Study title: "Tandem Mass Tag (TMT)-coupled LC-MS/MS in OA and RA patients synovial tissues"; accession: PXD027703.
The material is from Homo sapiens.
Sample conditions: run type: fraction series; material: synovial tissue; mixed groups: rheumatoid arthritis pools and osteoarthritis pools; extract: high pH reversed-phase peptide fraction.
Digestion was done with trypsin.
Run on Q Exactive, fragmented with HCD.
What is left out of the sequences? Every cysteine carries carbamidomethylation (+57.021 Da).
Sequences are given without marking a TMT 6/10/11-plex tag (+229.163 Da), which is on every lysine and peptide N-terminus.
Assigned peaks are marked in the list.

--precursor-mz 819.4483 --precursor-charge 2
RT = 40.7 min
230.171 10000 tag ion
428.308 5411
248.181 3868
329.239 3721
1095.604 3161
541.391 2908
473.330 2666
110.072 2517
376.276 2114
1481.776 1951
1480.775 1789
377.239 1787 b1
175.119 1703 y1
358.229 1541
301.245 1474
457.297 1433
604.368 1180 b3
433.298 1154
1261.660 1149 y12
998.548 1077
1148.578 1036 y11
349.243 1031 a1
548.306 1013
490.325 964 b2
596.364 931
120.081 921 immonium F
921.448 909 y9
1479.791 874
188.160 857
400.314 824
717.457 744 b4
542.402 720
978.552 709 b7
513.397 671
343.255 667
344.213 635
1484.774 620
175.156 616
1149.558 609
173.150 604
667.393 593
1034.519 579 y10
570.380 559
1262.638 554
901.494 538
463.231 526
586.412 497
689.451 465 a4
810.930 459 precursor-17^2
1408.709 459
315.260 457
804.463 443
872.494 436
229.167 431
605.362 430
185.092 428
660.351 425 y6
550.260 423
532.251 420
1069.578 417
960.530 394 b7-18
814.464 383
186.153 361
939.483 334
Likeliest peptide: FLNLSSSPSMAVR
Certainty: very strong
Could also be: nothing close
Formula: C69[13C]4H121N18[15N]O21S
Share of listed intensity explained: 31%
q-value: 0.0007
Neutral mass: 1636.882 Da
Residues whose order the peaks leave open: P8-V12